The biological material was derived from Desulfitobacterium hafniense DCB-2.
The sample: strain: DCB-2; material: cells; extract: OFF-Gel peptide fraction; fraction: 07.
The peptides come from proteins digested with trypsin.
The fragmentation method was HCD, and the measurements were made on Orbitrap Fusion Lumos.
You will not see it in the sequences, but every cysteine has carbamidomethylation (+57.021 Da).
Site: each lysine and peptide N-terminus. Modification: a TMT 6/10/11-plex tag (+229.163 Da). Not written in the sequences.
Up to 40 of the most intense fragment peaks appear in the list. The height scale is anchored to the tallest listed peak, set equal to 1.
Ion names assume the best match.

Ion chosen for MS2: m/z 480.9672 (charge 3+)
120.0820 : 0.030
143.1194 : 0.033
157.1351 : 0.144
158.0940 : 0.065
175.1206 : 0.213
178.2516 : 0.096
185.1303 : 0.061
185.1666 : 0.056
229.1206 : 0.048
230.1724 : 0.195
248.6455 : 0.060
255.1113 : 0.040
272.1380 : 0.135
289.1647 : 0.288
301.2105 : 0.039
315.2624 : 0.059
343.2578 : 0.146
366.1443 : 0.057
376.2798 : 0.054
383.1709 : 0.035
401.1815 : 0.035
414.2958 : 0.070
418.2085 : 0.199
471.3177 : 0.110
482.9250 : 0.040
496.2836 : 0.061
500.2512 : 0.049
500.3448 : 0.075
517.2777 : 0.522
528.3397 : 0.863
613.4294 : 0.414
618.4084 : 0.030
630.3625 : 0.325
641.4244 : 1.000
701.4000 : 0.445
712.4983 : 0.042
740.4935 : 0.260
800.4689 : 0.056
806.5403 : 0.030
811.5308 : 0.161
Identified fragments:
mz,ion
157.14,int(AI-CO)
158.09,y1-NH3
175.12,y1
185.13,int(AI)
229.12,int(VE)
230.17,tag ion
272.14,y2-NH3
289.16,y2
315.26,a1
343.26,b1
401.18,y3-NH3
414.30,b2
418.21,y3
471.32,b3
500.25,y4-NH3
500.34,a4
517.28,y4
528.34,b4
613.43,a5
630.36,y5
641.42,b5
701.40,y6
712.50,a6
740.49,b6
800.47,y7
811.53,b7
Best candidate: LAGGLVAIVENR [99%]
Calculated monoisotopic mass: 1439.8663 Da | Precursor mass error: +9.3 ppm | Explained intensity: 90% | Backbone bonds with an ion: 11 of 11 | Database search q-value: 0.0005 | From protein: GTPase Der (der, B8G2P9) | Protein positions: 23-34